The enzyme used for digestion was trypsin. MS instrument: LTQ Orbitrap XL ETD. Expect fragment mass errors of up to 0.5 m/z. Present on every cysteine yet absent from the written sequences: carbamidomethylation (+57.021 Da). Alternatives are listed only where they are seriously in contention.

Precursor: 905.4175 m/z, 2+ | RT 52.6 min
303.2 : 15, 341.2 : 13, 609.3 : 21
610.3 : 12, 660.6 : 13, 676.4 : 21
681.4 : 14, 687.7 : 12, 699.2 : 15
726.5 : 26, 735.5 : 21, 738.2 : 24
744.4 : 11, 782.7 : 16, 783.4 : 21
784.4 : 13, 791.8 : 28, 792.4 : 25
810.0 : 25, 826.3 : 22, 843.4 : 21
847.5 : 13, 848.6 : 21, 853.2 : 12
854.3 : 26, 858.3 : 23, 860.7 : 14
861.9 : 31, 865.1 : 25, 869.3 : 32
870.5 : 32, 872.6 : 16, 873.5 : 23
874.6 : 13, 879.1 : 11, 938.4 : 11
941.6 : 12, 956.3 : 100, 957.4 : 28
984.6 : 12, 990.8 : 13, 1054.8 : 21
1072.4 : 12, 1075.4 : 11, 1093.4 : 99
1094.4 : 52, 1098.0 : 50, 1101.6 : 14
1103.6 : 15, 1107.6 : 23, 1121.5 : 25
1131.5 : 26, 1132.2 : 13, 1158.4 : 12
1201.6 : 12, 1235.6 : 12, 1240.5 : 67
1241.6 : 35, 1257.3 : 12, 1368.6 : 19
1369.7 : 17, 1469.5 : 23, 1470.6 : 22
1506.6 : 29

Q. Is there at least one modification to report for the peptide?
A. No, none to report.

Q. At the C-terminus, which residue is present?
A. Arginine (R).

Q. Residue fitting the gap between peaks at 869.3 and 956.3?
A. Observed 87.0, residue mass 87.0, matched to serine (S).

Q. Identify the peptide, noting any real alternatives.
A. NLLTQFHSMEMTSDR
Confidence: 99%

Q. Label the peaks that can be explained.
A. y8 at 956.3, y9 at 1093.4, y10 at 1240.5, y9 isotope at 1094.4, y10 isotope at 1241.6, y7 at 869.3, y8 isotope at 957.4, b7 at 854.3, y6 at 738.2, y12 at 1469.5, y12 isotope at 1470.6, y14(2+) at 848.6, y5 at 609.3, y12(2+) at 735.5, y11 at 1368.6, y11 isotope at 1369.7, b3 at 341.2, b9 at 1072.4, b10 at 1201.6, y9-H2O at 1075.4